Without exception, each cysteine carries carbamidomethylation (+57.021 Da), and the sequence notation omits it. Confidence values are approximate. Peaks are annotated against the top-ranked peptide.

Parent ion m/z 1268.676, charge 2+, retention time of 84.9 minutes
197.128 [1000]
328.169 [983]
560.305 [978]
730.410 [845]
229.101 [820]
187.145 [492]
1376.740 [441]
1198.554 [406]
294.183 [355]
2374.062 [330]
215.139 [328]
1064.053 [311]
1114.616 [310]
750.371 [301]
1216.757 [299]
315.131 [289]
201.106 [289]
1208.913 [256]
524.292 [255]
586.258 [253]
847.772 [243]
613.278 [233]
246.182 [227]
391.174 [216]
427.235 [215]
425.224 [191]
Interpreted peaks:
187.145: a2
197.128: b2-H2O
201.106: internal PM-CO
215.139: b2
229.101: internal PM
246.182: y2
294.183: b3-H2O
315.131: internal GQE
328.169: internal VPM
425.224: internal PVPM
427.235: internal VPMV
524.292: internal PVPMV
560.305: y5
730.410: y7
1114.616: y11
1376.740: y13
Peptide: TIPVPMVVGHEYVGEVVGIGQEVK
Confidence in the match: good, 90%
Alternative assignments: none in contention
PTMs: none
Elemental formula: C115H186N28O34S
Monoisotopic mass: 2535.3407 Da
Share of listed intensity explained: 74%
Cleavages seen: 6 of 23
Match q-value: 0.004

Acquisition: Conditions of this sample: organism: Escherichia coli prey with Bdellovibrio bacteriovorus predator; strain: B. bacteriovorus HD100 Δbd0875 on E. coli S17-1; material: empty bdelloplasts enriched by Percoll gradient; genotype: predator deletion of bd0875 (MIDAS adhesin). Cleaved with trypsin. Instrument: Q Exactive (fragmentation by HCD).